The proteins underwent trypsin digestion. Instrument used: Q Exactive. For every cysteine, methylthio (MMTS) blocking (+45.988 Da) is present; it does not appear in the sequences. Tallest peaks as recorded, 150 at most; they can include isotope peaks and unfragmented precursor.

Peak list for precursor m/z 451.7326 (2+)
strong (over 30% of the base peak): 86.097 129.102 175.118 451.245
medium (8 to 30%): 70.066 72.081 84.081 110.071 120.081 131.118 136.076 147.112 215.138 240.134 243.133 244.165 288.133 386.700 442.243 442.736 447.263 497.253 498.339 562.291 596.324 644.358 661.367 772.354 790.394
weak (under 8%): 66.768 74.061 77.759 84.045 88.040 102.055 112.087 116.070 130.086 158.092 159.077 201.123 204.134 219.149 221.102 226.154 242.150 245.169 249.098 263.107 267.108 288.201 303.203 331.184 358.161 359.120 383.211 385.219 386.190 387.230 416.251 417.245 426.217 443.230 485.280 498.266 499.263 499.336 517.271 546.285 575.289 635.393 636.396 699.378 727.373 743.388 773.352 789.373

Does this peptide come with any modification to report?
No, none.

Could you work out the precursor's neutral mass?
Neutral mass: 901.451 Da; formula: (m/z − 1.00728) × 2.

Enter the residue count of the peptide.
The peptide has 8 residues.

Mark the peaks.
ion	m/z
y1 +K	147.112
y2 +G	204.134
y3 +V	303.203
y4 +N	417.245
y5 +E	546.285
y7 +QD	789.373
b2 +IQ	242.150
y1-H2O	129.102
y1-NH3	130.086
y7-NH3	772.354
internal DEN	359.120
imm. V	72.081
imm. E-H2O	84.045
imm. K-NH3	84.081
imm. L/I	86.097
imm. D	88.040
imm. E	102.055
y7-NH3 13C	773.352

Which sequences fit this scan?
1) IQDENVGK	high, 99%

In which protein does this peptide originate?
Pro-apoptotic serine protease NMA111 (NMA111, P53920), residues 361 to 368.